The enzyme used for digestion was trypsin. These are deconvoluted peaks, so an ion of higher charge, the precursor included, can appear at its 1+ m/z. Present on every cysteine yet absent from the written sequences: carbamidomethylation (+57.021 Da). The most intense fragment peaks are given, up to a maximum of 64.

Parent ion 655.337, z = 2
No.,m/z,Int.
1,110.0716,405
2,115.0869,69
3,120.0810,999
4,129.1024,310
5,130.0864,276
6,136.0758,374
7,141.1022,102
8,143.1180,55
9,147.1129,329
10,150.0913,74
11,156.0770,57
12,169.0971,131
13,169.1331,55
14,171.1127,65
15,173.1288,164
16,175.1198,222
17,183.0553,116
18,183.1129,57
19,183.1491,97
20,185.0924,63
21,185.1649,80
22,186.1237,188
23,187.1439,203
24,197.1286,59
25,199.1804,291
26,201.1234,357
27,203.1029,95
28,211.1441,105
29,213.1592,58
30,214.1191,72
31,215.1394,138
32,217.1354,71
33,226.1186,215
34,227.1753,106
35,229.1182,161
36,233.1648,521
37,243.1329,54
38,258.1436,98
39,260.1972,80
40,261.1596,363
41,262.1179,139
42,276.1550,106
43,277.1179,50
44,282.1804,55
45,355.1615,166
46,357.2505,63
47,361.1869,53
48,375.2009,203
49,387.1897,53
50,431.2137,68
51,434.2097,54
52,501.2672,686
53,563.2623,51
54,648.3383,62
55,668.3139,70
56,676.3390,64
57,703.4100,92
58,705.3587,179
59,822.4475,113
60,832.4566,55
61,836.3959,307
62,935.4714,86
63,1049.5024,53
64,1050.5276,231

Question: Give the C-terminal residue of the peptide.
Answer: Lysine, written K.

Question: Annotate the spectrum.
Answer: imm. F = 120.0810, y(4)+ = 501.2672, a(2)+ = 233.1648, b(2)+ = 261.1596, y(1)+ = 147.1129, y(1)-H2O+ = 129.1024, y(7)+ = 836.3959, y(1)-NH3+ = 130.0864, int. PQ = 226.1186, b(3)+ = 375.2009, int. NV-CO = 186.1237, y(6)+ = 705.3587, int. PQE = 355.1615, int. FN = 262.1179, y(2)+ = 276.1550, y(2)-H2O+ = 258.1436, y(8)+ = 935.4714, int. NV = 214.1191, y(5)+ = 648.3383, int. FNV = 361.1869, y(9)+ = 1049.5024, y(3)-NH3+ = 387.1897

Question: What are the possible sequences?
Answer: IFNVMGFPQEK (0.99)